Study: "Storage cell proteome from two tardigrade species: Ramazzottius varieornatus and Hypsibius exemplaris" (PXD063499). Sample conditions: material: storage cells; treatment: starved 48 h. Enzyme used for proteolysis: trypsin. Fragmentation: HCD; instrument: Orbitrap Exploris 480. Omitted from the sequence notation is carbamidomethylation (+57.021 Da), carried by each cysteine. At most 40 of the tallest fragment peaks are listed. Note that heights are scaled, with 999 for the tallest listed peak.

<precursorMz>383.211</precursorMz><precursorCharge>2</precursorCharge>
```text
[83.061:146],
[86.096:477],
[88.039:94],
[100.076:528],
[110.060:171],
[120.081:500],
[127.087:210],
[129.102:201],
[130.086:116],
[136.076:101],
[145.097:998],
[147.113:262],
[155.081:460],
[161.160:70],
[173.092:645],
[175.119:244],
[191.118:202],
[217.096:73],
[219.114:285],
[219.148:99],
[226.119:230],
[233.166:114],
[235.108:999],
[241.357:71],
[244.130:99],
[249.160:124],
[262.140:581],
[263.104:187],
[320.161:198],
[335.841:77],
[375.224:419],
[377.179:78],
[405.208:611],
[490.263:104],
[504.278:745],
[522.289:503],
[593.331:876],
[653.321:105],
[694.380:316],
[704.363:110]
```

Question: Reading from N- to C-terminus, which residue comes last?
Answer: Lysine, i.e. K.

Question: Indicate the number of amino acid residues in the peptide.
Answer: Peptide length = 7 residues.

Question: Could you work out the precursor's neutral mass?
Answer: It is 764.407 Da, since (m/z − 1.00728) × 2 gives that value.

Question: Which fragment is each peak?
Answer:
y1: 147.113
y2: 262.140
y3: 375.224
y4: 522.289
y5: 593.331
y6: 694.380
b2: 173.092
b3: 244.130
b5: 504.278
y1-H2O: 129.102
y1-NH3: 130.086
b2-H2O: 155.081
b3-H2O: 226.119
a2: 145.097
internal AF-CO: 191.118
internal AF: 219.114
internal TAF: 320.161
immonium L/I: 86.096
immonium D: 88.039
immonium F: 120.081

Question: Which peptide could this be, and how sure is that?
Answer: ATAFLDK, probability 0.99

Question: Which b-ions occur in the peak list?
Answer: b2, b3 and b5.